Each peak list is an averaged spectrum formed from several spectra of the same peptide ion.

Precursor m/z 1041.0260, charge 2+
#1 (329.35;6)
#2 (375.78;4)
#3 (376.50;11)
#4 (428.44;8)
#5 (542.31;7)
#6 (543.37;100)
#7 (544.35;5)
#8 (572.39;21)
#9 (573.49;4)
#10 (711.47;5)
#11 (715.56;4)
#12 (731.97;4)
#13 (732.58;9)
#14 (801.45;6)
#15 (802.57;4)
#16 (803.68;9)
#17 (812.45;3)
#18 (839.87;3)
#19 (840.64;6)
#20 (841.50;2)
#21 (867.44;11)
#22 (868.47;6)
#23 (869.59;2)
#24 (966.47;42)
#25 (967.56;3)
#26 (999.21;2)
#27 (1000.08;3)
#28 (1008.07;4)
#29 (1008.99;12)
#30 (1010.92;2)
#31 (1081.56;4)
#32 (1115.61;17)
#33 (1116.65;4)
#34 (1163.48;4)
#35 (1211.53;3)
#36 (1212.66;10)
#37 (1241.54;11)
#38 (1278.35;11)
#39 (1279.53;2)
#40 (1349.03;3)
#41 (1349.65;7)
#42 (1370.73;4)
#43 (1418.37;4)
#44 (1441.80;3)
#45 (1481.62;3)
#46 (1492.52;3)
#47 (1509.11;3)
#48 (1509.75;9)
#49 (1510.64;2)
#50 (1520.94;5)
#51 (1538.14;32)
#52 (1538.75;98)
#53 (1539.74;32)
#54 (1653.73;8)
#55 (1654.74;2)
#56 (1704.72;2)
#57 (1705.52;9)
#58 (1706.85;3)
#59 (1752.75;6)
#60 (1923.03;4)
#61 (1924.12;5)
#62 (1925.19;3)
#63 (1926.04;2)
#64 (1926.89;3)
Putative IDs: {"[TMT6plex]-VVDPAEC[Carbamidomethyl]DYAC[Carbamidomethyl]PVK[TMT6plex]": "99%"}
Matched intensity: 75%
Bonds covered: 12 of 13
Residues the ladder does not order: P12-V13
Fragment assignments: 376.50 = y(1) | 572.39 = y(3) | 732.58 = y(4) | 803.68 = y(5) | 966.47 = y(6) | 1081.56 = y(7) | 1241.54 = y(8) | 1370.73 = y(9) | 1441.80 = y(10) | 1538.75 = y(11) | 1653.73 = y(12) | 1752.75 = y(13) | 329.35 = b(1) | 428.44 = b(2) | 543.37 = b(3) | 711.47 = b(5) | 840.64 = b(6) | 1115.61 = b(8) | 1278.35 = b(9) | 1349.65 = b(10) | 1509.75 = b(11) | 1705.52 = b(13) | 715.56 = y(4)-NH3 | 812.45 = a(6) | 1481.62 = a(11) | 544.35 = b(3) M+1 | 573.49 = y(3) M+1 | 841.50 = b(6) M+1 | 967.56 = y(6) M+1 | 1116.65 = b(8) M+1 | 1279.53 = b(9) M+1 | 1510.64 = b(11) M+1 | 1539.74 = y(11) M+1 | 1654.74 = y(12) M+1

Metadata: The origin of the sample is Zea mays. Fragmentation mode: CID. MS2 resolution: low (0.5 m/z tolerance).